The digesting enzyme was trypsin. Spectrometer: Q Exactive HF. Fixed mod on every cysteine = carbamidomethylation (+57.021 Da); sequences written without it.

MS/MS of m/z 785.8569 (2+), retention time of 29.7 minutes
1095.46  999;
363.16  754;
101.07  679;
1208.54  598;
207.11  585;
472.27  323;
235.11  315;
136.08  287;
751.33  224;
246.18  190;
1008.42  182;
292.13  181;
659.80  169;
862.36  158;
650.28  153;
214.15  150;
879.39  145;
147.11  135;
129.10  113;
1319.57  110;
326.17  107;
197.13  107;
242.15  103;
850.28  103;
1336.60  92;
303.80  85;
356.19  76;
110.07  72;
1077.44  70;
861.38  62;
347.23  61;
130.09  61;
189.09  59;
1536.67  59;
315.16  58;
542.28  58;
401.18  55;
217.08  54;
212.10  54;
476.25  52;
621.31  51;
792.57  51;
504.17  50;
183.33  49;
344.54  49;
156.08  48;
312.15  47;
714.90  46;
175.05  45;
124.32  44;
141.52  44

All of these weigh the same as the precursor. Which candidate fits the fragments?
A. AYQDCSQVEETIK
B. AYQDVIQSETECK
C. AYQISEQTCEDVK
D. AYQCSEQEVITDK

Candidate C. For the b and y ions, the match counts are 5 for A, 5 for B, 12 for C and 6 for D.

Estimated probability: 99%
Labelled peaks: {"101.07": "imm Q", "129.10": "y1-18", "130.09": "y1-17", "136.08": "imm Y", "147.11": "y1", "189.09": "int(SE-28)", "207.11": "a2", "214.15": "int(QI-28)", "217.08": "int(SE)", "235.11": "b2", "242.15": "int(QI)", "246.18": "y2", "292.13": "int(YQ)", "363.16": "b3", "476.25": "b4", "504.17": "int(CEDV)", "650.28": "y5", "659.80": "y11-18^2", "751.33": "y6", "861.38": "y7-18", "862.36": "y7-17", "879.39": "y7", "1008.42": "y8", "1077.44": "y9-18", "1095.46": "y9", "1208.54": "y10", "1319.57": "y11-17", "1336.60": "y11"}